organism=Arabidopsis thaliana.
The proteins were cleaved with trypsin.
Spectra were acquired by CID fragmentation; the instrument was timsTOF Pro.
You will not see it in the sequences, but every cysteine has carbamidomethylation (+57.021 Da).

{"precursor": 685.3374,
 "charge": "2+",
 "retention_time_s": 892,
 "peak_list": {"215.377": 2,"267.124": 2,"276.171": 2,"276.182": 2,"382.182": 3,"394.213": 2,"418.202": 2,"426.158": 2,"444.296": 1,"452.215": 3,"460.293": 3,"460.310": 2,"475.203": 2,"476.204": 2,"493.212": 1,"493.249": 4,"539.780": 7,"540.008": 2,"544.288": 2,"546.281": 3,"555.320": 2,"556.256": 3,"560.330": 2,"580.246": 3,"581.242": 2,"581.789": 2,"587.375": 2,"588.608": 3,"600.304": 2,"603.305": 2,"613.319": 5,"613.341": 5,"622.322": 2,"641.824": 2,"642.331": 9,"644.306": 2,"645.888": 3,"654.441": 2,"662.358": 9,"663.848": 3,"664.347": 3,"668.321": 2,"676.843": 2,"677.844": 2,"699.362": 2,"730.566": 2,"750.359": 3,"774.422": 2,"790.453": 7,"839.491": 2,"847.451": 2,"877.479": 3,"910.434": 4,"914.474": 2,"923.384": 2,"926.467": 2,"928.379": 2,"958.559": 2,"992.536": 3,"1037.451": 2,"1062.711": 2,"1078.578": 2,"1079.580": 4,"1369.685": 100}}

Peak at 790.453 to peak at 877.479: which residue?
With a residue mass of 87.032, serine (S) matches the gap of 87.026.

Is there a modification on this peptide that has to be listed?
Nope.

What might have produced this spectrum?
SGFSNSKSDLATR
Confidence: high

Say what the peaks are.
ion	m/z
y2	276.171
y4	460.293
b5-H2O	475.203
b5	493.212
y10++	539.780
b6	580.246
y11++	613.319
y12++	641.824
y6	662.358
parent-NH3++	676.843
y7	790.453
y8	877.479
y10	1078.578
parent	1369.685

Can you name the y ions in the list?
y2, y4, y6, y7, y8, y10, y11 and y12.